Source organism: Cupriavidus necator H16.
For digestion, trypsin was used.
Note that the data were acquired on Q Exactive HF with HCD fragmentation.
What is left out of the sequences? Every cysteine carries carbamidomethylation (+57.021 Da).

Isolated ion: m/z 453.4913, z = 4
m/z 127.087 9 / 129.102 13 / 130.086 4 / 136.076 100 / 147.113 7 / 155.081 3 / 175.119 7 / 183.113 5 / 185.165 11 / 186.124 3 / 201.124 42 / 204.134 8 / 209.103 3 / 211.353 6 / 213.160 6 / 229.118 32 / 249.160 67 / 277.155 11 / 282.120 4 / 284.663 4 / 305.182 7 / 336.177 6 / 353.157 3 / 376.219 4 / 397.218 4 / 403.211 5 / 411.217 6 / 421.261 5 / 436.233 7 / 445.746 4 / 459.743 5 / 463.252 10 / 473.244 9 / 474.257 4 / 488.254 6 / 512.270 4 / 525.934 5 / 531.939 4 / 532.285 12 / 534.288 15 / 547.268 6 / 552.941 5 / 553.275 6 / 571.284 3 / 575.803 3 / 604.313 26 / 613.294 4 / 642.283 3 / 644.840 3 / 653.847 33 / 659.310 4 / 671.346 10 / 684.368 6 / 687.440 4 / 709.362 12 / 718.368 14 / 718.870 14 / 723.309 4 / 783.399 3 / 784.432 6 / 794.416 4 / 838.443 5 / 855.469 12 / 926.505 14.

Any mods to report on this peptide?
The answer is no.

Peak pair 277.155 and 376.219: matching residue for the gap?
Observed 99.064, residue mass 99.068, matched to valine (V).

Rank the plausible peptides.
YIVEVGSHAALHASATGK
Probability correct: 99%

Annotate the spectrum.
147.113: y1
204.134: y2
305.182: y3
463.252: y5
534.288: y6
671.346: y7
336.177: y7²⁺
784.432: y8
855.469: y9
926.505: y10
532.285: y11²⁺
575.803: y12²⁺
604.313: y13²⁺
403.211: y13³⁺
653.847: y14²⁺
436.233: y14³⁺
512.270: y16³⁺
277.155: b2
376.219: b3
718.368: b14²⁺
129.102: y1-H2O
130.086: y1-NH3
186.124: y2-H2O
838.443: y9-NH3
644.840: y14-H2O²⁺
709.362: b14-H2O²⁺
249.160: a2
185.165: int. IV-CO
201.124: int. VE-CO
209.103: int. HA
213.160: int. IV
229.118: int. VE
282.120: int. GSH
353.157: int. GSHA
136.076: imm(Y)
718.870: b14²⁺ iso1

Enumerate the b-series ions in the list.
b2, b3 and b14.

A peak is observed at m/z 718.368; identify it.
m/z 718.368 represents b14²⁺, namely the first 14 residues (YIVEVGSHAALHAS), charge 2+.

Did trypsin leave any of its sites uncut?
No, none.